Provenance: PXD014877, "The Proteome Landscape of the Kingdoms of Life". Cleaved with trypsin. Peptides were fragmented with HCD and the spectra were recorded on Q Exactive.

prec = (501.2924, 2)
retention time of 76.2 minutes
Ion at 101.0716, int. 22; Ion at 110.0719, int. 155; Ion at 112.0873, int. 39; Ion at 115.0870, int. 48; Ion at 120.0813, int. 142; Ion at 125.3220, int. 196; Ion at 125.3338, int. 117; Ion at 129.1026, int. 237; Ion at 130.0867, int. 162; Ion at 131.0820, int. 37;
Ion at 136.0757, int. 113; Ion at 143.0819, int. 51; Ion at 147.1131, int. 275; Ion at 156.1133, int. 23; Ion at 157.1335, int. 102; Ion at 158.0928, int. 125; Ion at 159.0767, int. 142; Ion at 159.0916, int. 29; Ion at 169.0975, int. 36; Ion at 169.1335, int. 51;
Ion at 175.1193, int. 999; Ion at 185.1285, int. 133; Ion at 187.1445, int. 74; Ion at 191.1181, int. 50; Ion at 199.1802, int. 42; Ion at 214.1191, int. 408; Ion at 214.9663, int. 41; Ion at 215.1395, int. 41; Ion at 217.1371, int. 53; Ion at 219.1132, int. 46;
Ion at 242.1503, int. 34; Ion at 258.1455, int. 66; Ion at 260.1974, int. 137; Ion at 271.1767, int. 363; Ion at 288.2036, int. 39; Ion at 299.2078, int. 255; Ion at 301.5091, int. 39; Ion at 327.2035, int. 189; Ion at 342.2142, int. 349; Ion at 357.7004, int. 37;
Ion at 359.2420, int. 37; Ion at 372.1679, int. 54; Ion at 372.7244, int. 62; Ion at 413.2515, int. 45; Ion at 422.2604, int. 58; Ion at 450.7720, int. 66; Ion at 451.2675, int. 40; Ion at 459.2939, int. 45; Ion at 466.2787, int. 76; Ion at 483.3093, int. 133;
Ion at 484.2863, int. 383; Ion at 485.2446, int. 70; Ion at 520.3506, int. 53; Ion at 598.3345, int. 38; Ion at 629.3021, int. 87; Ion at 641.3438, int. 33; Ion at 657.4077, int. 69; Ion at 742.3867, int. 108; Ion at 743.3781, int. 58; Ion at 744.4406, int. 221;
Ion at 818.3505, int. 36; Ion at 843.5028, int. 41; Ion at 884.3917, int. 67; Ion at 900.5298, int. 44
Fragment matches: 110.0719: imm. H | 120.0813: imm. F | 129.1026: y1-H2O | 130.0867: y1-NH3 | 131.0820: a2 | 147.1131: y1 | 159.0767: b2 | 258.1455: b3 | 260.1974: y2 | 372.1679: internal SHF | 372.7244: y6(2+) | 413.2515: y7-H2O(2+) | 422.2604: y7(2+) | 450.7720: y8(2+) | 520.3506: y4 | 629.3021: b6 | 657.4077: y5 | 742.3867: b7 | 744.4406: y6 | 843.5028: y7 | 900.5298: y8
Sequence: TGVSHFIIK
Chance of being right: 0.99
Modified residues: none; Chemical formula: C47H76N12O12; Calculated monoisotopic mass: 1000.5706 Da; Precursor mass error: -0.3 ppm; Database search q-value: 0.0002; Specificity: one end was not made by the enzyme; Stretches of unproven order: none